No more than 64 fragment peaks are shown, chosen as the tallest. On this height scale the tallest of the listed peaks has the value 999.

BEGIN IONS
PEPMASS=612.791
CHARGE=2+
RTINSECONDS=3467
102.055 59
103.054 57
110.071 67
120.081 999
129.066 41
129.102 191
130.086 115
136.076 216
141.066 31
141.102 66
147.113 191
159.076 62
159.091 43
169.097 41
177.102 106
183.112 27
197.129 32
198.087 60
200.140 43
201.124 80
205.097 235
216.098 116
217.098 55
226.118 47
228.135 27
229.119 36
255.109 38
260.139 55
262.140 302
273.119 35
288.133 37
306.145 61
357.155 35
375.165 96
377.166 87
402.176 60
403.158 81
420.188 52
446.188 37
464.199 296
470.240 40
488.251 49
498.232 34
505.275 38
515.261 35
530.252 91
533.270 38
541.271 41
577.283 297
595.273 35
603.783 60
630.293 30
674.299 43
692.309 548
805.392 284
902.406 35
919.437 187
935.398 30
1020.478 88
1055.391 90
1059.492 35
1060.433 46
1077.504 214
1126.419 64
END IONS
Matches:
- FGTNIDLSDDK	leaning, 80%
- FGTNIDLSDN(+0.98)K	doubtful, 10%
Observed mass: 1223.567 Da
Explained peaks (top candidate):
mz,ion
120.08,imm. F
692.31,y6
262.14,y2
577.28,y5
464.20,y4
805.39,y7
205.10,b2
1077.50,y10
147.11,y1
129.10,y1-H2O
919.44,y8
216.10,int. TN
130.09,y1-NH3
177.10,a2
530.25,y10-H2O++
1020.48,y9
377.17,y3
403.16,b4-NH3
201.12,int. LS
159.08,int. GT
306.15,b3
603.78,prec-H2O++
402.18,b4-H2O
198.09,int. TN-H2O
420.19,b4
200.14,int. NI-CO
674.30,y6-H2O
255.11,int. GTN-H2O
505.28,a5
533.27,b5
446.19,y4-H2O
288.13,b3-H2O
229.12,int. ID
902.41,y8-NH3
273.12,int. GTN
515.26,b5-H2O
1059.49,y10-H2O
141.07,int. GT-H2O
630.29,b6-H2O
183.11,int. LS-H2O
228.14,int. NI

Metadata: Material from Homo sapiens was analysed. Proteins were proteolysed with trypsin. The spectra were recorded with HCD fragmentation.